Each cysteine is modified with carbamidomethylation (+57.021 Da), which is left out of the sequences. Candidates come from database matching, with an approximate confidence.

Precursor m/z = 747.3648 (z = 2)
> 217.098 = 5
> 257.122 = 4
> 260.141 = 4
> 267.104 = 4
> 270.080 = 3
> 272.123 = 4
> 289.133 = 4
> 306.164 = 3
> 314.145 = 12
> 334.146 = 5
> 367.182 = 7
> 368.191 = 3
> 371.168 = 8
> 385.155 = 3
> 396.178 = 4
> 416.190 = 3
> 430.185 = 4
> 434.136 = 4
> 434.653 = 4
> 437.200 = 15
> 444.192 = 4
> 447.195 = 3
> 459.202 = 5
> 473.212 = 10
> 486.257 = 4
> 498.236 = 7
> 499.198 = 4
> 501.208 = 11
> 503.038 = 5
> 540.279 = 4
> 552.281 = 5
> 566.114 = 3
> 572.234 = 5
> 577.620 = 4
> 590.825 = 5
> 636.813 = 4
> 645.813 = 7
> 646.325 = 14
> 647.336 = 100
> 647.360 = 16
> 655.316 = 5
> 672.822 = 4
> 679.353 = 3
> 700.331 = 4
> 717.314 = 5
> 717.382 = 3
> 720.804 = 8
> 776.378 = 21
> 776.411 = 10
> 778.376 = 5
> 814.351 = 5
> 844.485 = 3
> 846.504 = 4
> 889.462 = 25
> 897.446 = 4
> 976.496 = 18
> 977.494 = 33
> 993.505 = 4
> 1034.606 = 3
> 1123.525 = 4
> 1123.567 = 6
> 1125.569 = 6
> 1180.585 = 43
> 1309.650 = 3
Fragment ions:
647.336 y5
1180.585 y10
889.462 y7
776.378 y6
976.496 y8
437.200 y3
314.145 b3
501.208 b5-NH3
371.168 b4
1123.567 y9
257.122 internal AQG
289.133 y2-NH3
Assignment: NAQGFSLEPIMMR (secure, 99%)
Mods: none
Elemental formula: C64H104N18O19S2
Precursor error: -1.1 ppm
Explained intensity: 48%
Bonds covered: 7 of 12
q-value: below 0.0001
Organism: Schizosaccharomyces pombe
Measured neutral mass: 1492.715 Da

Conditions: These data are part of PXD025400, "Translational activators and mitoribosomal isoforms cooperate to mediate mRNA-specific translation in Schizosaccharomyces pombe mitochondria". The analysed material came from Schizosaccharomyces pombe 927. Recorded for this sample: material: mitochondria; extract: anti-cMyc immunoprecipitate. Digestion was done with trypsin. Acquired on timsTOF Pro.